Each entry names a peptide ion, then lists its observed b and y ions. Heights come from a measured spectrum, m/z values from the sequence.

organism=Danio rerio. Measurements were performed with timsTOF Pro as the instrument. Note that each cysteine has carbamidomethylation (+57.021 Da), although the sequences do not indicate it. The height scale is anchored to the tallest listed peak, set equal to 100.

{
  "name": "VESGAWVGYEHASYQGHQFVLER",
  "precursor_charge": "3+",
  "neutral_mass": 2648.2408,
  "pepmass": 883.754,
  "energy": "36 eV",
  "mz": [229.12, 316.15, 444.21, 630.29, 682.34, 729.36, 786.38, 786.39, 791.44, 928.50, 929.91, 932.44, 960.95, 1010.49, 1078.48, 1103.53, 1167.56, 1211.07, 1276.64, 1571.77],
  "y": [68.5, 31.5, 32.9, 61.6, 43.8, 71.2, 80.8, 64.4, 30.1, 64.4, 50.7, 27.4, 75.3, 53.4, 65.8, 87.7, 52.1, 100.0, 16.4, 12.3],
  "label": ["b2", "b3", "b5", "b6", "y11^2+", "b7", "b8", "y13^2+", "y6", "y7", "b17^2+", "y15^2+", "y16^2+", "y17^2+", "b10", "y18^2+", "y20^2+", "y21^2+", "y10", "y13"]
}

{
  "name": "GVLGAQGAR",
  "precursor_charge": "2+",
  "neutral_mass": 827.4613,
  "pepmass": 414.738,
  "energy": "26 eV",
  "mz": [303.18, 431.24, 502.27, 559.29, 672.38],
  "y": [24.0, 48.6, 26.8, 100.0, 43.7],
  "label": ["y3", "y4", "y5", "y6", "y7"]
}

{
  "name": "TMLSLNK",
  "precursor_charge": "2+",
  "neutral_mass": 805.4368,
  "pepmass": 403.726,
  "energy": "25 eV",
  "mz": [233.10, 261.16, 374.24, 461.27, 574.36, 705.40],
  "y": [9.9, 27.0, 34.2, 100.0, 50.4, 33.3],
  "label": ["b2", "y2", "y3", "y4", "y5", "y6"]
}

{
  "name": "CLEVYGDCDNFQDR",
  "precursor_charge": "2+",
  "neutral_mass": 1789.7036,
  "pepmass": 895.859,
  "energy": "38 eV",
  "mz": [274.12, 290.15, 403.16, 418.20, 502.23, 565.27, 665.30, 679.32, 722.32, 794.34, 837.34, 954.37, 1069.40, 1112.40, 1126.42, 1289.49, 1388.55, 1517.60],
  "y": [42.8, 52.4, 100.0, 44.4, 49.2, 27.8, 65.1, 19.0, 25.4, 41.3, 41.3, 40.5, 37.3, 15.1, 40.5, 16.7, 49.2, 23.8],
  "label": ["b2", "y2", "b3", "y3", "b4", "y4", "b5", "y5", "b6", "y6", "b7", "y7", "y8", "b9", "y9", "y10", "y11", "y12"]
}

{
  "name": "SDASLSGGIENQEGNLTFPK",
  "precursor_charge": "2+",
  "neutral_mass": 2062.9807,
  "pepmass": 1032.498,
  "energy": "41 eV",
  "mz": [244.17, 274.10, 361.14, 391.23, 474.22, 492.28, 561.25, 605.37, 618.27, 675.29, 719.41, 776.43, 788.38, 905.47, 917.42, 1031.46, 1033.53, 1147.57, 1276.62, 1288.57, 1345.59, 1572.71, 1590.78],
  "y": [49.4, 43.5, 46.5, 62.4, 23.5, 28.2, 42.9, 27.1, 13.5, 15.9, 5.3, 17.7, 100.0, 6.5, 7.1, 5.9, 54.7, 19.4, 14.7, 12.4, 11.2, 36.5, 12.4],
  "label": ["y2", "b3", "b4", "y3", "b5", "y4", "b6", "y5", "b7", "b8", "y6", "y7", "b9", "y8", "b10", "b11", "y9", "y10", "y11", "b13", "b14", "b16", "y15"]
}

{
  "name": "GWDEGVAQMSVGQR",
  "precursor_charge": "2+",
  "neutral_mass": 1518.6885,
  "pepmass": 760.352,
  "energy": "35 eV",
  "mz": [244.11, 303.18, 359.14, 360.20, 459.27, 488.18, 545.20, 546.30, 644.27, 677.34, 715.30, 805.40, 843.36, 876.44, 974.40, 975.50, 1032.53, 1061.44, 1160.50, 1161.57, 1217.53, 1276.59],
  "y": [21.9, 31.5, 31.5, 26.4, 46.6, 33.2, 23.6, 38.2, 21.9, 83.7, 22.5, 39.9, 10.7, 100.0, 28.7, 28.7, 6.2, 21.4, 30.9, 11.8, 21.4, 11.2],
  "label": ["b2", "y2", "b3", "y3", "y4", "b4", "b5", "y5", "b6", "y6", "b7", "y7", "b8", "y8", "b9", "y9", "y10", "b10", "b11", "y11", "b12", "y12"]
}

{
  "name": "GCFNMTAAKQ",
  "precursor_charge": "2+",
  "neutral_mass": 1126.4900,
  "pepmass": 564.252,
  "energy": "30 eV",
  "mz": [218.06, 275.17, 346.21, 365.13, 417.25, 479.17, 518.29, 610.21, 649.33, 763.38, 782.30, 853.33, 910.45],
  "y": [16.5, 41.5, 70.2, 21.8, 25.0, 19.7, 100.0, 19.7, 47.3, 31.4, 11.2, 20.7, 13.8],
  "label": ["b2", "y2", "y3", "b3", "y4", "b4", "y5", "b5", "y6", "y7", "b7", "b8", "y8"]
}

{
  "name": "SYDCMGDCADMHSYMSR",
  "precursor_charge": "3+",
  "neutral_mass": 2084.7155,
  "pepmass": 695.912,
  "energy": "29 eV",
  "mz": [251.10, 262.15, 366.13, 393.19, 456.20, 513.71, 526.16, 549.23, 556.25, 629.24, 643.29, 657.20, 686.76, 714.22, 715.27, 780.35, 780.79, 829.25, 860.80, 911.39, 918.32, 1026.41, 1097.45, 1175.34],
  "y": [28.9, 38.9, 30.2, 6.0, 30.9, 36.9, 38.3, 17.4, 16.8, 31.5, 49.0, 27.5, 34.2, 6.7, 100.0, 22.8, 22.8, 6.7, 29.5, 18.8, 30.9, 29.5, 15.4, 14.1],
  "label": ["b2", "y2", "b3", "y3", "y7^2+", "y8^2+", "b4", "y9^2+", "y4", "y10^2+", "y5", "b5", "y11^2+", "b6", "y12^2+", "y6", "y13^2+", "b7", "y14^2+", "y7", "y15^2+", "y8", "y9", "b10"]
}

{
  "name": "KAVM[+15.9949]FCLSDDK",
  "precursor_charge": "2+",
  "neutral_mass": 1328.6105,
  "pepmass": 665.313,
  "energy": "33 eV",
  "mz": [200.14, 262.14, 299.21, 377.17, 446.24, 464.20, 577.28, 737.31, 753.34, 866.43, 884.38, 953.46, 1031.42, 1068.49, 1130.49, 1183.51, 1201.52],
  "y": [53.8, 57.5, 38.7, 61.2, 32.5, 100.0, 36.3, 15.0, 47.5, 25.0, 27.5, 41.3, 62.5, 17.5, 28.8, 11.2, 31.2],
  "label": ["b2", "y2", "b3", "y3", "b4", "y4", "y5", "y6", "b6", "b7", "y7", "b8", "y8", "b9", "y9", "b10", "y10"]
}

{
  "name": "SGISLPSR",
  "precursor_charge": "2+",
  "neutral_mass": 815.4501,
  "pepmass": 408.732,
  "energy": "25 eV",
  "mz": [359.20, 458.26, 472.29, 559.32, 672.40, 729.43],
  "y": [25.0, 19.7, 38.0, 100.0, 4.8, 18.8],
  "label": ["y3", "b5", "y4", "y5", "y6", "y7"]
}

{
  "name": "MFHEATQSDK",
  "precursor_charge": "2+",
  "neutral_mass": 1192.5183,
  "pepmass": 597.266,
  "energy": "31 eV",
  "mz": [262.14, 279.12, 349.17, 416.18, 477.23, 545.22, 578.28, 616.25, 649.32, 717.30, 778.36, 845.36, 915.42, 932.39, 1062.49],
  "y": [39.4, 41.6, 32.4, 89.5, 64.8, 53.5, 66.2, 31.0, 47.9, 6.3, 100.0, 26.0, 47.2, 6.3, 14.1],
  "label": ["y2", "b2", "y3", "b3", "y4", "b4", "y5", "b5", "y6", "b6", "y7", "b7", "y8", "b8", "y9"]
}

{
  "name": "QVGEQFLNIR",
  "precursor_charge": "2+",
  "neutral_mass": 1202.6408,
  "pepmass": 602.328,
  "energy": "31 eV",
  "mz": [228.13, 288.20, 402.25, 414.20, 515.33, 542.26, 662.40, 790.46, 919.50, 976.52],
  "y": [57.8, 59.4, 84.4, 100.0, 95.3, 32.8, 71.9, 62.5, 39.1, 60.9],
  "label": ["b2", "y2", "y3", "b4", "y4", "b5", "y5", "y6", "y7", "y8"]
}